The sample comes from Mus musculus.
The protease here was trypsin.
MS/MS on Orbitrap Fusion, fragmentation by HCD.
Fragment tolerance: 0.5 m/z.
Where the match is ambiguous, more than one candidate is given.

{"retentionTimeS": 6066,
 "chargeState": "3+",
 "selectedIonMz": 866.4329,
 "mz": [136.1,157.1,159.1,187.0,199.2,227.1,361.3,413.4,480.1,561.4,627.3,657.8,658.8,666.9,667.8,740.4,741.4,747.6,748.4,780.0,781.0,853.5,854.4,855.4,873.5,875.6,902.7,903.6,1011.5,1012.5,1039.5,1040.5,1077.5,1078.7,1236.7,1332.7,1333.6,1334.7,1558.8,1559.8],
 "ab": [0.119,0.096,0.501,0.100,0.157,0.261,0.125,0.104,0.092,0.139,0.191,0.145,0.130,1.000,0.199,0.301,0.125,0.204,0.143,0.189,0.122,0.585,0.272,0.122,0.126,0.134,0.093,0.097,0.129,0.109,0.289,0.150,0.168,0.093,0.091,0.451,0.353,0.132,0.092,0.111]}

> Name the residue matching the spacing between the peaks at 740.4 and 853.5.
The gap is 113.1, which matches leucine or isoleucine (L/I), residue mass 113.1.

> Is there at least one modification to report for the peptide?
No reportable modification.

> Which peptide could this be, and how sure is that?
DVHGAFLLWPEPGTSDQWSLSVR
Estimated confidence: firm

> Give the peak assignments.
ion	m/z
y1-H2O+	157.1
imm. W	159.1
y3+	361.3
b5+	480.1
y5+	561.4
b6+	627.3
y12-H2O++	657.8
y12++	666.9
b7+	740.4
b7+ iso1	741.4
y6+	747.6
y14++	780.0
b8+	853.5
b8+ iso1	854.4
y7+	875.6
a9+	1011.5
b9+	1039.5
b9+ iso1	1040.5
y9+	1077.5
y9+ iso1	1078.7
y12+	1332.7
y12+ iso1	1333.6
y14+	1558.8
y14+ iso1	1559.8